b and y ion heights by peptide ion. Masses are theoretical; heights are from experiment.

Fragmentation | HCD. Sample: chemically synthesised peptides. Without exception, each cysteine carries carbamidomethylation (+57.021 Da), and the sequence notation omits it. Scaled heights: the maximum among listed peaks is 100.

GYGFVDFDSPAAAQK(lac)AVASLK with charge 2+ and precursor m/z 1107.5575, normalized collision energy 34
147.113 | 54 [y1],
221.092 | 63 [b2],
260.197 | 39 [y2],
278.114 | 100 [b3],
347.229 | 35 [y3],
418.266 | 66 [y4],
425.182 | 25 [b4],
517.334 | 46 [y5],
588.372 | 63 [y6],
788.488 | 37 [y7],
916.546 | 28 [y8],
987.583 | 37 [y9],
1226.710 | 85 [y12],
1313.742 | 60 [y13]

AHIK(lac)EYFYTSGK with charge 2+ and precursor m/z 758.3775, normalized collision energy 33
147.113 | 9 [y1],
204.134 | 13 [y2],
209.103 | 100 [b2],
291.166 | 21 [y3],
322.187 | 32 [b3],
392.214 | 20 [y4],
522.303 | 9 [b4],
555.277 | 15 [y5],
651.346 | 8 [b5],
654.330 | 2 [y10++],
702.346 | 11 [y6],
722.859 | 13 [y11++],
814.409 | 14 [b6],
865.409 | 12 [y7],
961.478 | 13 [b7],
994.452 | 16 [y8],
1124.541 | 4 [b8],
1194.568 | 31 [y9],
1225.589 | 1 [b9],
1307.652 | 28 [y10]

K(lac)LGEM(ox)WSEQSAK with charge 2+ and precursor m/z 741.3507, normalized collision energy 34
147.113 | 29 [y1],
218.150 | 16 [y2],
305.182 | 32 [y3],
314.207 | 44 [b2],
371.229 | 35 [b3],
433.241 | 33 [y4],
500.271 | 9 [b4],
562.283 | 26 [y5],
641.293 | 3 [y11++],
647.307 | 11 [b5],
649.315 | 49 [y6],
833.386 | 2 [b6],
835.394 | 47 [y7],
920.418 | 9 [b7],
982.430 | 25 [y8],
1049.461 | 4 [b8],
1111.472 | 10 [y9],
1168.494 | 100 [y10],
1281.578 | 18 [y11]

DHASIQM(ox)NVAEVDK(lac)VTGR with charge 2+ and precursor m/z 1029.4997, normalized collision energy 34
175.119 | 23 [y1],
232.140 | 6 [y2],
253.093 | 100 [b2],
324.130 | 69 [b3],
333.188 | 17 [y3],
411.162 | 41 [b4],
432.257 | 9 [y4],
524.246 | 9 [b5],
632.373 | 47 [y5],
652.305 | 12 [b6],
747.400 | 15 [y6],
799.340 | 4 [b7],
846.468 | 15 [y7],
913.383 | 7 [b8],
975.511 | 16 [y8],
1012.452 | 5 [b9],
1046.548 | 45 [y9],
1145.616 | 16 [y10],
1259.659 | 25 [y11],
1406.694 | 6 [y12],
1534.753 | 6 [y13],
1647.837 | 5 [y14],
1734.869 | 7 [y15],
1805.906 | 3 [y16]

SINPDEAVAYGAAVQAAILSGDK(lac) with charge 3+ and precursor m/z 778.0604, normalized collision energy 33
110.071 | 41 [y1++],
201.123 | 46 [b2],
315.166 | 32 [b3],
334.161 | 7 [y2],
391.182 | 34 [y3],
478.214 | 71 [y4],
487.761 | 7 [y9++],
591.298 | 53 [y5],
704.383 | 38 [y6],
727.326 | 8 [b7],
775.420 | 60 [y7],
803.428 | 6 [y16++],
826.394 | 13 [b8],
846.457 | 76 [y8],
897.431 | 20 [b9],
974.515 | 100 [y9],
1060.495 | 9 [b10],
1073.584 | 56 [y10],
1117.516 | 17 [b11],
1144.621 | 40 [y11],
1215.658 | 13 [y12],
1272.679 | 43 [y13],
1435.743 | 10 [y14],
1506.780 | 10 [y15]